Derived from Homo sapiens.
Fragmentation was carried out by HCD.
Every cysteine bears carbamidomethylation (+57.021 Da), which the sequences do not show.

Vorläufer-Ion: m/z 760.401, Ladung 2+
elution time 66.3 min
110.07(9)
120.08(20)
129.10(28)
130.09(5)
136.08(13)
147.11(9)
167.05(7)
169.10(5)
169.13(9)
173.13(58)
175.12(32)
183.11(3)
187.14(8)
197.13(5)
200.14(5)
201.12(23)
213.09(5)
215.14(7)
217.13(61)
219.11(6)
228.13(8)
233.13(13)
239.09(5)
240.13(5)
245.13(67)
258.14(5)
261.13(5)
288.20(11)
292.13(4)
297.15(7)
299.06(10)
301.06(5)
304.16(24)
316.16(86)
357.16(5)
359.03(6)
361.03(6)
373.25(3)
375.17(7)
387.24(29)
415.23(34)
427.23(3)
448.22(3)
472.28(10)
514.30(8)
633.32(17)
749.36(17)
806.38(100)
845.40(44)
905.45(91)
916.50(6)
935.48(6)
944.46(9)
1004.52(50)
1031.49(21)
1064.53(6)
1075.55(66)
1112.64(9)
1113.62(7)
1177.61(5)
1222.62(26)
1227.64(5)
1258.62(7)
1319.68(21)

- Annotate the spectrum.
  806.38 y7, 905.45 y8, 316.16 PFA internal, 245.13 PF internal, 1075.55 y10, 217.13 PF-CO internal, 173.13 a2, 1004.52 y9, 415.23 PFAV internal, 175.12 y1, 1222.62 y11, 201.12 b2, 1319.68 y12, 120.08 imm(F), 749.36 y6, 514.30 PFAVV internal, 219.11 FA internal, 183.11 b2-H2O, 373.25 y3, 427.23 b4-H2O

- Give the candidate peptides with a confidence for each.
  1) SIPFAVVGSCEVVR [99%]

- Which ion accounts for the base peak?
  It is y7 at m/z 806.38: the last 7 residues (GSCEVVR), charge 1+.

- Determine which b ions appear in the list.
  b2.

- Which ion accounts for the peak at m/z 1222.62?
  For m/z 1222.62, the assignment is y11: the last 11 residues (FAVVGSCEVVR), charge 1+.

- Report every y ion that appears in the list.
  y1, y3, y6, y7, y8, y9, y10, y11 and y12.